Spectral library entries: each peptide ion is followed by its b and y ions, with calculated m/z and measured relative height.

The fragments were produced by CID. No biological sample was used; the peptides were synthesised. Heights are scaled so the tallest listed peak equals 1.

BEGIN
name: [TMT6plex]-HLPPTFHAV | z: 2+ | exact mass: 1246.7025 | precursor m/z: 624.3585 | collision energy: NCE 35
MZ, Rel. Int., ion
530.300, 1.00, b7^2
565.819, 0.79, b8^2
480.313, 0.34, b2
922.535, 0.26, b6
768.404, 0.25, y7
574.298, 0.21, y5
367.229, 0.08, b1
326.182, 0.07, y3
473.251, 0.07, y4
775.466, 0.06, b5
577.366, 0.05, b3
881.488, 0.04, y8
461.771, 0.02, b6^2
671.351, 0.02, y6
388.237, 0.01, b5^2
END

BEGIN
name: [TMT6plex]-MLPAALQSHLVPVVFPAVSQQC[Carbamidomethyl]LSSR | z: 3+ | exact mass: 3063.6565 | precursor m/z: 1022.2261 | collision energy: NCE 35
MZ, Rel. Int., ion
695.908, 1.00, b11^2
646.373, 0.62, b10^2
1674.863, 0.56, y15
589.831, 0.34, b9^2
1232.605, 0.27, y11
713.422, 0.15, b5
843.502, 0.15, b14^2
917.037, 0.15, b15^2
1041.596, 0.15, b8
954.564, 0.14, b7
1379.674, 0.14, y12
826.506, 0.11, b6
793.968, 0.09, b13^2
474.295, 0.07, b2
1390.808, 0.07, b11
1773.932, 0.07, y16
965.447, 0.06, y8
1478.742, 0.06, y13
642.385, 0.05, b4
1296.192, 0.03, y24^2
361.211, 0.02, b1
616.806, 0.02, y11^2
837.935, 0.02, y15^2
1001.081, 0.02, b17^2
1064.515, 0.02, y9
1135.552, 0.02, y10
1178.655, 0.02, b9
1291.739, 0.02, b10
690.340, 0.01, y12^2
744.434, 0.01, b12^2
750.356, 0.01, y6
878.415, 0.01, y7
887.469, 0.01, y16^2
1050.616, 0.01, b18^2
1352.734, 0.01, y25^2
1358.748, 0.01, b23^2
1577.810, 0.01, y14
1887.016, 0.01, y17
END

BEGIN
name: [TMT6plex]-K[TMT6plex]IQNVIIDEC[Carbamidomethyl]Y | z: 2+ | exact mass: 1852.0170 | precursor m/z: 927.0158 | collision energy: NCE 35
MZ, Rel. Int., ion
691.942, 1.00, b8^2
577.887, 0.47, b6^2
756.464, 0.33, b9^2
521.345, 0.26, b5^2
634.429, 0.25, b7^2
836.479, 0.25, b10^2
1154.766, 0.20, b6
1041.682, 0.15, b5
1267.850, 0.14, b7
587.428, 0.06, b1
1382.877, 0.06, b8
1511.920, 0.06, b9
342.112, 0.05, y2
699.265, 0.05, y5
828.571, 0.05, b3
942.614, 0.05, b4
700.512, 0.04, b2
812.349, 0.03, y6
1153.519, 0.03, y9
471.154, 0.02, y3
586.181, 0.02, y4
1266.604, 0.02, y10
1025.461, 0.01, y8
END

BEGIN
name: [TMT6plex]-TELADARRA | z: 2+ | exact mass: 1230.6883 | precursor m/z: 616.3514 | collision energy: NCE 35
MZ, Rel. Int., ion
571.828, 1.00, b8^2
759.409, 0.32, b5
473.294, 0.20, y4
573.345, 0.20, b3
460.260, 0.06, b2
588.321, 0.03, y5
772.442, 0.03, y7
246.156, 0.02, y2
493.777, 0.02, b7^2
644.382, 0.02, b4
986.547, 0.02, b7
830.446, 0.01, b6
END

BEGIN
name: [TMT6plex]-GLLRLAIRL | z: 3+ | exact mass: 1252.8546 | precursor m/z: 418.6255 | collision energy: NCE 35
MZ, Rel. Int., ion
335.234, 1.00, b4^2
472.324, 0.66, y4
400.276, 0.63, b2
585.408, 0.63, y5
483.837, 0.62, b7^2
513.360, 0.42, b3
401.287, 0.41, y3
427.800, 0.41, y7^2
484.342, 0.34, y8^2
391.776, 0.13, b5^2
288.203, 0.10, y2
371.258, 0.08, y6^2
287.192, 0.06, b1
132.102, 0.03, y1
236.666, 0.03, y4^2
293.208, 0.03, y5^2
561.887, 0.03, b8^2
853.582, 0.01, b6
END

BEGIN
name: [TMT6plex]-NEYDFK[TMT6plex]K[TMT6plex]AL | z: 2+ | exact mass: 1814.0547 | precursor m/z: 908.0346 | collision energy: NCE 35
MZ, Rel. Int., ion
751.346, 1.00, b4
1064.723, 0.94, y5
806.969, 0.84, b7^2
842.487, 0.84, b8^2
532.865, 0.56, y5^2
671.910, 0.19, y7^2
473.256, 0.18, b2
1342.813, 0.18, y7
898.414, 0.17, b5
1179.750, 0.14, y6
560.397, 0.12, y3
636.319, 0.10, b3
1255.672, 0.10, b6
736.432, 0.08, y8^2
917.655, 0.07, y4
344.213, 0.06, b1
1471.856, 0.06, y8
590.379, 0.05, y6^2
628.340, 0.04, b6^2
459.331, 0.02, y4^2
END

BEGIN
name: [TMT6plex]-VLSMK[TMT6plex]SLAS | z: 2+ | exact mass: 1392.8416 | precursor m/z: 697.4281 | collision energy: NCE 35
MZ, Rel. Int., ion
644.907, 1.00, b8^2
609.388, 0.44, b7^2
552.846, 0.20, b6^2
952.534, 0.18, y7
509.330, 0.17, b5^2
660.395, 0.12, b4
442.323, 0.10, b2
529.355, 0.08, b3
734.461, 0.07, y5
865.501, 0.06, y6
329.239, 0.02, b1
377.203, 0.02, y4
533.312, 0.02, y8^2
1017.653, 0.02, b5
1065.618, 0.02, y8
END

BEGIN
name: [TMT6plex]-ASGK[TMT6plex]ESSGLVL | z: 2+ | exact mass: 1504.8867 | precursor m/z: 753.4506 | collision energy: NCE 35
MZ, Rel. Int., ion
638.369, 1.00, b9^2
687.903, 0.93, b10^2
581.827, 0.28, b8^2
466.284, 0.09, b5^2
553.316, 0.07, b7^2
509.800, 0.04, b6^2
1118.662, 0.03, y9
1205.694, 0.03, y10
301.207, 0.02, b1
1275.731, 0.02, b9
388.239, 0.01, b2
END

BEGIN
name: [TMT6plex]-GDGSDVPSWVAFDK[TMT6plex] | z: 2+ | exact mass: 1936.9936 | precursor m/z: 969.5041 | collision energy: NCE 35
MZ, Rel. Int., ion
661.299, 1.00, b5
1178.641, 0.51, y8
1277.709, 0.49, y9
760.367, 0.41, b6
376.276, 0.29, y1
1562.732, 0.29, b13
709.408, 0.19, y4
402.219, 0.17, b2
1536.790, 0.13, y12
638.371, 0.10, y3
1229.600, 0.10, b10
808.477, 0.09, y5
491.303, 0.07, y2
1130.532, 0.06, b9
1300.637, 0.06, b11
994.556, 0.04, y6
1081.588, 0.04, y7
1447.706, 0.04, b12
546.272, 0.03, b4
589.824, 0.03, y8^2
639.358, 0.03, y9^2
944.452, 0.03, b8
459.240, 0.02, b3
857.420, 0.02, b7
1392.736, 0.02, y10
END

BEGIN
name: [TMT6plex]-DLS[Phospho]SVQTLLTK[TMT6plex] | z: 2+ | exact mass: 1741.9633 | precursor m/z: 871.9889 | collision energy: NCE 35
MZ, Rel. Int., ion
1118.698, 1.00, y8
804.539, 0.62, y5
590.407, 0.59, y3
932.598, 0.58, y6
477.323, 0.53, y2
345.197, 0.41, b1
376.276, 0.41, y1
703.492, 0.31, y4
458.281, 0.26, b2
1031.666, 0.23, y7
939.439, 0.20, b6
811.380, 0.17, b5
1266.654, 0.15, b9
1398.781, 0.11, y10
1285.697, 0.09, y9
643.352, 0.08, y9^2
1153.570, 0.06, b8
699.894, 0.04, y10^2
712.312, 0.04, b4
625.280, 0.03, b3
1040.486, 0.03, b7
1367.702, 0.03, b10
END

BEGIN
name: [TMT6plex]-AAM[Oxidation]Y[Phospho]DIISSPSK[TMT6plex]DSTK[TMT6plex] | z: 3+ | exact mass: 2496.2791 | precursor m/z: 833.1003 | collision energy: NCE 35
MZ, Rel. Int., ion
697.898, 1.00, y9^2
967.473, 0.85, b13^2
610.866, 0.80, y7^2
564.355, 0.77, y3
654.382, 0.66, y8^2
810.982, 0.60, y11^2
877.336, 0.39, b5
754.440, 0.33, y10^2
1103.505, 0.28, b7
679.382, 0.25, y4
990.421, 0.24, b6
372.244, 0.19, b2
1063.528, 0.17, y14^2
1099.047, 0.17, y15^2
1220.725, 0.17, y7
301.207, 0.15, b1
376.276, 0.12, y1
868.496, 0.11, y12^2
518.824, 0.09, y5^2
477.323, 0.08, y2
909.959, 0.08, b12^2
1123.672, 0.08, y6
562.340, 0.06, y6^2
1307.757, 0.06, y8
1394.789, 0.05, y9
519.280, 0.04, b3
762.310, 0.03, b4
1010.989, 0.03, b14^2
1036.640, 0.03, y5
1061.513, 0.03, b15^2
1190.537, 0.02, b8
1277.569, 0.02, b9
1507.873, 0.02, y10
1374.621, 0.01, b10
END

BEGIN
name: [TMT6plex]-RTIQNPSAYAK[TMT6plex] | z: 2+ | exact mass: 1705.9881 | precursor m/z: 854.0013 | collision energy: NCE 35
MZ, Rel. Int., ion
865.498, 1.00, y6
376.276, 0.72, y1
842.505, 0.69, b5
610.376, 0.59, y3
1331.727, 0.59, b10
447.313, 0.48, y2
979.541, 0.45, y7
1321.731, 0.34, y10
630.849, 0.31, b9^2
1097.626, 0.31, b8
1260.690, 0.31, b9
681.413, 0.28, y4
728.462, 0.28, b4
768.445, 0.24, y5
1220.684, 0.21, y9
1107.600, 0.17, y8
386.271, 0.14, b1
513.798, 0.14, b7^2
1026.589, 0.14, b7
470.282, 0.10, b6^2
490.274, 0.10, y7^2
600.403, 0.10, b3
610.845, 0.10, y9^2
487.319, 0.07, b2
661.369, 0.07, y10^2
666.367, 0.07, b10^2
939.557, 0.07, b6
549.317, 0.03, b8^2
END

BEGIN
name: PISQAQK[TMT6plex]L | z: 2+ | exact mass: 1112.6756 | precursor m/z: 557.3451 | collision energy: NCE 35
MZ, Rel. Int., ion
491.798, 1.00, b7^2
903.546, 0.72, y6
617.418, 0.45, y3
688.456, 0.45, y4
489.360, 0.33, y2
426.235, 0.20, b4
816.514, 0.19, y5
497.272, 0.18, b5
452.277, 0.17, y6^2
211.144, 0.14, b2
625.330, 0.12, b6
298.176, 0.09, b3
508.819, 0.08, y7^2
408.761, 0.03, y5^2
344.731, 0.02, y4^2
END

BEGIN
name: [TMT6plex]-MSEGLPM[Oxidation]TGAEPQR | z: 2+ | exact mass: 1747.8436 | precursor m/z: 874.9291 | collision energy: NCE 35
MZ, Rel. Int., ion
747.391, 1.00, b5
844.444, 0.60, b6
1002.467, 0.60, y9
400.230, 0.40, y3
577.285, 0.40, b3
1349.628, 0.40, b11
634.307, 0.20, b4
1172.573, 0.20, y11
END